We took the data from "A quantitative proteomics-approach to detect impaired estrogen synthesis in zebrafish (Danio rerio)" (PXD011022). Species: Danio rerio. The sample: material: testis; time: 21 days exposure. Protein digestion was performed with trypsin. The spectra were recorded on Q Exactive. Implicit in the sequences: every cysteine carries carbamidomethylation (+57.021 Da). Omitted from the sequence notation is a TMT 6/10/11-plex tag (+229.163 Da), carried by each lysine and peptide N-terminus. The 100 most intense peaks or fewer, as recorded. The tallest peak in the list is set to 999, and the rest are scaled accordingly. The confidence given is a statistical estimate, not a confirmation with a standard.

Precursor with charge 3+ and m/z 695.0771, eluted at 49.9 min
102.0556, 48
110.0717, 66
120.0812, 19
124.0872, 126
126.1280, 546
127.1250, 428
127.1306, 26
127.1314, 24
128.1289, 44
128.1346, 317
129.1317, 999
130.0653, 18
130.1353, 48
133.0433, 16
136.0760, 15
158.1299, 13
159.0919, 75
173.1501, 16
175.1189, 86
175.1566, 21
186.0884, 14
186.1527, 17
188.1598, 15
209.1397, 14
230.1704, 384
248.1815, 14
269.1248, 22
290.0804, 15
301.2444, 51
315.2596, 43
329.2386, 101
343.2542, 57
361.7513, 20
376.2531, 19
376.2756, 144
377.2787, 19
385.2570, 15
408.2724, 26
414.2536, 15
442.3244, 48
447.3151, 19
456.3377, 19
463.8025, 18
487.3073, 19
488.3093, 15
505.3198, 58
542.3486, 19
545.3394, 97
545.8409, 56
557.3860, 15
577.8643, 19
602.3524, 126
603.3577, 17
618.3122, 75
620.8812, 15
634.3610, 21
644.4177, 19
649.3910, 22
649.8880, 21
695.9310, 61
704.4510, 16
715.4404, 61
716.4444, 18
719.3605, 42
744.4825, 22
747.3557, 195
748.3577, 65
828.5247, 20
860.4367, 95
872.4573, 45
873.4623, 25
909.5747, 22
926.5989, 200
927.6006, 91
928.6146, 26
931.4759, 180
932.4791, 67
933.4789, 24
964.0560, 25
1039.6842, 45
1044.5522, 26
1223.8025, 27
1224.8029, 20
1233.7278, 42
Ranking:
#1 VCEEIAIIPSKPLR, confident, 99%
Theoretical neutral mass: 2082.2277 Da
Error: -8.7 ppm
Intensity explained: 71%
Source protein: Small ribosomal subunit protein eS17 (rps17, Q6P6F0)
Position in protein: 34-47
Species: Danio rerio
Order not fixed by the main ion series: C2-E3, P9-K11, P12-L13
Fragment ions: reporter ion (129.1317) | reporter ion (126.1280) | reporter ion (127.1250) | tag ion (230.1704) | reporter ion (128.1346) | y6 (926.5989) | b4 (747.3557) | b6 (931.4759) | b1 (329.2386) | b5 (860.4367) | y6+i (927.6006) | y1 (175.1189) | b3 (618.3122) | b6+i (932.4791) | b4+i (748.3577) | a1 (301.2444) | reporter ion (130.1353) | imm(E) (102.0556) | y7 (1039.6842) | reporter ion (128.1289) | a4 (719.3605) | y9 (1223.8025) | reporter ion (127.1306) | b7 (1044.5522) | reporter ion (127.1314) | b6+2i (933.4789) | y6-17 (909.5747) | y9+i (1224.8029) | PSK internal (542.3486) | y6^2 (463.8025) | imm(C(cam)) (133.0433) | y3 (385.2570)